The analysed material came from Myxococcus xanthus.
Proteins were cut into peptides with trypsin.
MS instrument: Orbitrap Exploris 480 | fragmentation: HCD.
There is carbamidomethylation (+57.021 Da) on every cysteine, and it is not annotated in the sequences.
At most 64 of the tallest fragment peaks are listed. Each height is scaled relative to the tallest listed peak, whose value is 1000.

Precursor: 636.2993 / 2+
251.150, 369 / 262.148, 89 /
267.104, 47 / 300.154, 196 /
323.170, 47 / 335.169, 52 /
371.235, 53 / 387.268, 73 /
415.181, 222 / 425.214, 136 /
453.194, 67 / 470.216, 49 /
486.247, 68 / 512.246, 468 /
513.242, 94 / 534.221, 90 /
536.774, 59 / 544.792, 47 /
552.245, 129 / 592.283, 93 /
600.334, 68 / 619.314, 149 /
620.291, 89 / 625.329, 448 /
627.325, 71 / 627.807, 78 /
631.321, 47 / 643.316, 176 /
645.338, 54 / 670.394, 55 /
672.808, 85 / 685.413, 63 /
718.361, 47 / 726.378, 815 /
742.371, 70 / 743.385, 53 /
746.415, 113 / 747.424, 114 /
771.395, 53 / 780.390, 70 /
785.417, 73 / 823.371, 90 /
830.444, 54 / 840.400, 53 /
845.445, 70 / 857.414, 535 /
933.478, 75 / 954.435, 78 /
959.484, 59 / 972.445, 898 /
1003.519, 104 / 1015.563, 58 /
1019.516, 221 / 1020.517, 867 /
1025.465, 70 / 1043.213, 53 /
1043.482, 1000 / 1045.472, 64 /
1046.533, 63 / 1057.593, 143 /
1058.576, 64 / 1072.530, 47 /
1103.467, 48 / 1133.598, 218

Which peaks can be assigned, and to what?
262.148 y2; 425.214 y3; 512.246 y4; 625.329 y5; 726.378 y6; 857.414 y7; 972.445 y8; 1043.482 y9; 300.154 b3; 415.181 b4; 954.435 y8-H2O; 1025.465 y9-H2O; 513.242 y9-H2O 2+

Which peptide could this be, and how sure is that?
DLADMTLSYSR
Confidence: 99%
Next best: n/a

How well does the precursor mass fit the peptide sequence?
Calc. m/z 636.3005, error -1.8 ppm.

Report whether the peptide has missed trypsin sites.
None present.

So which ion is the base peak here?
The peak at m/z 1043.482 is assigned to y9, which represents the last 9 residues (ADMTLSYSR), charge 1+.

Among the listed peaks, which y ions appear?
y2, y3, y4, y5, y6, y7, y8 and y9.